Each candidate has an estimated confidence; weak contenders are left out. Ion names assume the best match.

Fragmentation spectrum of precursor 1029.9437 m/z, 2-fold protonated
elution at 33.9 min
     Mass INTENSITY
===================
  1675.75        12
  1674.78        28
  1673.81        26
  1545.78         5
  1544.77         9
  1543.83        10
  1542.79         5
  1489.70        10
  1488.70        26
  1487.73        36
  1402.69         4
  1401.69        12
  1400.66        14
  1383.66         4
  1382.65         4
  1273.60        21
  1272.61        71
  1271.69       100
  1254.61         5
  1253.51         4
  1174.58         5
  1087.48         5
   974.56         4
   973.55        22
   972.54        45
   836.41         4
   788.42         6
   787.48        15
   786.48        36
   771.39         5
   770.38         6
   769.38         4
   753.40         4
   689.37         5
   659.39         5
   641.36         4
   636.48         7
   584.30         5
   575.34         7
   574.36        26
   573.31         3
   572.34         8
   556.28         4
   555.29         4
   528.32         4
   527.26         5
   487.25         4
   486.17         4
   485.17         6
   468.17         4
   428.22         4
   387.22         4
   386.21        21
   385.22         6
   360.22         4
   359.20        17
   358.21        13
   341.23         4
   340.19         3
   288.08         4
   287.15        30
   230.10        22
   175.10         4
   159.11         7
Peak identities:
1271.69  y11
1272.61  y11 iso1
972.54  y8
786.48  y7
1487.73  y13
287.15  b3
1674.78  y14 iso1
1673.81  y14
1488.70  y13 iso1
574.36  y5
973.55  y8 iso1
230.10  b2
1273.60  b11
386.21  b4
359.20  y3
787.48  y7 iso1
1400.66  y12
358.21  a4
1401.69  y12 iso1
572.34  b5
636.48  y11++
159.11  Imm-W
575.34  y5 iso1
788.42  b7
770.38  b7-H2O
1254.61  y11-NH3
1174.58  y10
659.39  b6
689.37  y6
487.25  y4
1382.65  y12-H2O
769.38  y7-NH3
341.23  y3-H2O
555.29  b5-NH3
360.22  y3 iso1
641.36  b6-H2O
387.22  b4 iso1
175.10  y1
573.31  b5 iso1
Putative peptide: NDGVWSEPSDWPDSQPSR (confidence 99%)
Molecular formula: C88H123N25O33
Calculated monoisotopic mass: 2057.8715 Da
Residues the ladder does not order: N1-D2, S9-D10, P16-S17

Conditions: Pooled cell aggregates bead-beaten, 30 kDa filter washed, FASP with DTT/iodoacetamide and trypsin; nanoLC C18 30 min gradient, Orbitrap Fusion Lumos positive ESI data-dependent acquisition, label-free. Conditions of this sample: organism: enrichment culture (Acetobacterium wieringae and Comamonas sp.); material: cells; medium: H2/bicarbonate minimal medium; treatment: isoprene; time: 10 days. Enzyme: trypsin. Instrument: Orbitrap Fusion Lumos (fragmentation by HCD). Expect fragment mass errors of up to 0.5 m/z.